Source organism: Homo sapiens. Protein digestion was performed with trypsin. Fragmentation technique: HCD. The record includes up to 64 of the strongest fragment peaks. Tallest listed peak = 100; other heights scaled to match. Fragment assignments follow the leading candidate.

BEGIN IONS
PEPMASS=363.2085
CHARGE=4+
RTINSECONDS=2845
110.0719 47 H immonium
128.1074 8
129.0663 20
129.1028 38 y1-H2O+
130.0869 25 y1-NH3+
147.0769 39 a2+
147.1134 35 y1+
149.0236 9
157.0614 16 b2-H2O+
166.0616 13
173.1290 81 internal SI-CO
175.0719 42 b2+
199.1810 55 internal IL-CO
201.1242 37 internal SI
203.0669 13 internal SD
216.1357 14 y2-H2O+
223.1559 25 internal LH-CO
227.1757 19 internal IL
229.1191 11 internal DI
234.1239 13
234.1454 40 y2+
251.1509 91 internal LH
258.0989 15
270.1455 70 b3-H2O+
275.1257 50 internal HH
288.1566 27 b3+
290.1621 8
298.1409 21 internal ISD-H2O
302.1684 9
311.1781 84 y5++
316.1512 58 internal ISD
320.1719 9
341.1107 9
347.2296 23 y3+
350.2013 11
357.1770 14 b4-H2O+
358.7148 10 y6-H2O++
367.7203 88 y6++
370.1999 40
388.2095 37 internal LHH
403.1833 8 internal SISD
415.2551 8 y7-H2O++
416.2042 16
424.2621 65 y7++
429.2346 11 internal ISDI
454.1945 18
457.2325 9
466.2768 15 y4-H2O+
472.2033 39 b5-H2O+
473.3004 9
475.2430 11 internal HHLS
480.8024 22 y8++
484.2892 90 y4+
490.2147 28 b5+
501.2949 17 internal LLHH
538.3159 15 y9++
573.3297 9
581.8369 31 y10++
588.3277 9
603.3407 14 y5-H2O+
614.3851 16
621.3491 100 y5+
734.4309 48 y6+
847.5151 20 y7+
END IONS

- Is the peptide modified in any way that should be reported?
  Modifications to report: none.

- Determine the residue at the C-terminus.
  Lysine [K].

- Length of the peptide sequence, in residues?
  Peptide length = 13 residues.

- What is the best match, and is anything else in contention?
  SSISDILLHHLSK 99%

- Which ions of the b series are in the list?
  b2, b3 and b5.

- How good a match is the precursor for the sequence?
  Against the calculated m/z of 363.2070, the error is +4.2 ppm.